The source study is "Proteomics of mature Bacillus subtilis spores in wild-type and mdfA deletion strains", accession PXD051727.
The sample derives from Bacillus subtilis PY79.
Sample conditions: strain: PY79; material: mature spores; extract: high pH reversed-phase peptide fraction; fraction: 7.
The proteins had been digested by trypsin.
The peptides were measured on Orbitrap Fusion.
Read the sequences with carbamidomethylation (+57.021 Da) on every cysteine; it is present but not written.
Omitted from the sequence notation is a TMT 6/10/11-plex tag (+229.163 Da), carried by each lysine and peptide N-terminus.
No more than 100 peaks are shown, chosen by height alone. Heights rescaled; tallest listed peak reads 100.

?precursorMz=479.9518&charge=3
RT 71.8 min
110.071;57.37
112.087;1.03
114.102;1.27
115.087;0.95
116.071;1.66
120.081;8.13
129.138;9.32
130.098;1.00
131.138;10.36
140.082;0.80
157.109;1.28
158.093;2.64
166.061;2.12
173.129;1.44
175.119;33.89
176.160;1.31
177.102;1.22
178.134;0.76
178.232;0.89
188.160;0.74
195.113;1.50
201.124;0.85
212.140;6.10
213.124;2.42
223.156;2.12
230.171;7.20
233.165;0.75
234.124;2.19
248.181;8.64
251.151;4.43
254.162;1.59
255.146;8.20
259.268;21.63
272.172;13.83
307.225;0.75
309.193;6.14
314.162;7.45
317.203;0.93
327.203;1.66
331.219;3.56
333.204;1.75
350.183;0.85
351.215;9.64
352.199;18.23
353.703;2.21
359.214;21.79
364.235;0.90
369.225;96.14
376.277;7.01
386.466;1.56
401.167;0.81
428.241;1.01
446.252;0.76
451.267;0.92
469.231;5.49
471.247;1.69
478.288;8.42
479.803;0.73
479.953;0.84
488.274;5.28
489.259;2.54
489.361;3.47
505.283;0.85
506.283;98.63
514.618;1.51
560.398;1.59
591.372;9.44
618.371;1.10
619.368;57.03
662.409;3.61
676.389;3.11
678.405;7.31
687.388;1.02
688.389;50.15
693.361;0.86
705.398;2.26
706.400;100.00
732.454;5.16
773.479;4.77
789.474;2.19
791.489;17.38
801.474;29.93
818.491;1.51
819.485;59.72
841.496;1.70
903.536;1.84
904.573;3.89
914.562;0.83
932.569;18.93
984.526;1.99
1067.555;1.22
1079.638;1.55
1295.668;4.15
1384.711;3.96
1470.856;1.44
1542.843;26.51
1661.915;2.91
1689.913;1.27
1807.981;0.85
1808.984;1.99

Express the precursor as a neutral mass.
The calculation (m/z − 1.00728) × 3 returns 1436.834 Da.

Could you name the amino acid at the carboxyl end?
Arginine [R].

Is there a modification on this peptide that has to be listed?
No reportable modification.

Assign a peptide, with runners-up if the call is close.
EFISLLHPPR
ID confidence: almost certain

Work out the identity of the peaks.
175.119  y1
272.172  y2
369.225  y3
732.454  y6
1079.638  y9
359.214  b1
506.283  b2
619.368  b3
706.400  b4
819.485  b5
932.569  b6
157.109  y1-H2O
158.093  y1-NH3
254.162  y2-H2O
255.146  y2-NH3
351.215  y3-H2O
352.199  y3-NH3
489.259  y4-NH3
488.274  b2-H2O
688.389  b4-H2O
801.474  b5-H2O
914.562  b6-H2O
331.219  a1
478.288  a2
591.372  a3
678.405  a4
791.489  a5
904.573  a6
479.953  precursor+++
173.129  int IS-CO
195.113  int PP
201.124  int IS
223.156  int LH-CO
251.151  int LH
364.235  int LLH
451.267  int SLLH
110.071  H immonium
112.087  R-NH3 immonium
120.081  F immonium
230.171  tag ion
129.138  reporter ion
131.138  reporter ion

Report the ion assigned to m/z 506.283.
At m/z 506.283 the ion is b2, which denotes the first 2 residues (EF), charge 1+.

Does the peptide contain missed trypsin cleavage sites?
Zero.